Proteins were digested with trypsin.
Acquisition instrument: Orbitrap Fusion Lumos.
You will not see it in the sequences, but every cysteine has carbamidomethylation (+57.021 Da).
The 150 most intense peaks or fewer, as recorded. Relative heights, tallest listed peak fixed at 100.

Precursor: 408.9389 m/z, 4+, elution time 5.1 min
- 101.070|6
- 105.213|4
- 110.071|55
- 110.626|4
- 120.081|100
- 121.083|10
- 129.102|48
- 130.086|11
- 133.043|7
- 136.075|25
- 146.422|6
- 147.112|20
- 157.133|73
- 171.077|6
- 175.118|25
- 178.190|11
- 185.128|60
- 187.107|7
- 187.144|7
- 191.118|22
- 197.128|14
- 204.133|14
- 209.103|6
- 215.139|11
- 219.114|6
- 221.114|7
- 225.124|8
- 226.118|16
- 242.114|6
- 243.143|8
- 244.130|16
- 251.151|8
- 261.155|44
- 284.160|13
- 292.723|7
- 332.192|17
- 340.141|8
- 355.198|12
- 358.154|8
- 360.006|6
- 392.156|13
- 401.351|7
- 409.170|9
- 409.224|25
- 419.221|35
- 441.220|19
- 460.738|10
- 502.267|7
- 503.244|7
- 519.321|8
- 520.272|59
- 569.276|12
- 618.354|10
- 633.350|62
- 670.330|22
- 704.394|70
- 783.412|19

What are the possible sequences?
{"AFNCGYHLTQHER": "secure, 99%"}

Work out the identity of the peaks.
175.118: y1 | 441.220: y3 | 221.114: y3(2+) | 569.276: y4 | 670.330: y5 | 783.412: y6 | 460.738: y7(2+) | 219.114: b2 | 191.118: a2 | 101.070: immonium Q | 110.071: immonium H | 120.081: immonium F | 133.043: immonium C(cam) | 136.075: immonium Y | 121.083: immonium F 13C